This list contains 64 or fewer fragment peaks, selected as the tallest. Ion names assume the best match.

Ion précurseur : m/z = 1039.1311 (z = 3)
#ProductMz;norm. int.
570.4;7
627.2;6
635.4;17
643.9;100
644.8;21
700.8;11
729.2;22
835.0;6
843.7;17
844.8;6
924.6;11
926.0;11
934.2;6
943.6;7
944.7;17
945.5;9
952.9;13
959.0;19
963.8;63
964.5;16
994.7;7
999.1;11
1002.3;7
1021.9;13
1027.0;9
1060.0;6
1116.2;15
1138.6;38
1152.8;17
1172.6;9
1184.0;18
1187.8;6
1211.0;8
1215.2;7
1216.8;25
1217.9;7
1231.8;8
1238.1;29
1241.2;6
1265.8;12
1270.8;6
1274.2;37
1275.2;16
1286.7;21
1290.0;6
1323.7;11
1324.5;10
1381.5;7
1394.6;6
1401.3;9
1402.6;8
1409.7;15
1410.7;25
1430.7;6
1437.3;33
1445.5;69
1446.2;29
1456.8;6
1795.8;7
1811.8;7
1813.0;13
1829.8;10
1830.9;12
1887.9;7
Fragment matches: y12 (1286.7), y12(2+) (643.9), y14 (1456.8), y14(2+) (729.2), y16(2+) (843.7), y18 (1887.9), y18(2+) (944.7), y19(2+) (1002.3), y21(2+) (1116.2), y23(2+) (1216.8), y24(2+) (1274.2), y25(2+) (1323.7), y27(2+) (1409.7), y28(2+) (1445.5), b14 (1430.7), b18 (1829.8), y9-H2O (943.6), y11-NH3 (1172.6), b18-H2O (1811.8), a14 (1402.6), b19(2+) or y28(3+) (963.8), b18+i (1830.9)
Best candidate: LIAGDVDSNNNDSDNDGIPNNKDNNTAGNK
Posterior probability: 99%
Formula: C122H195N41O55
Theoretical neutral mass: 3114.3722 Da
Error: -0.2 ppm
Matched intensity: 48%
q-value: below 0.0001

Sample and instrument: Species in the dataset: Bathymodiolus thermophilus and Bathymodiolus azoricus. Recorded for this sample: material: gill tissue. Digestion enzyme: trypsin. Expect fragment mass errors of up to 0.5 m/z.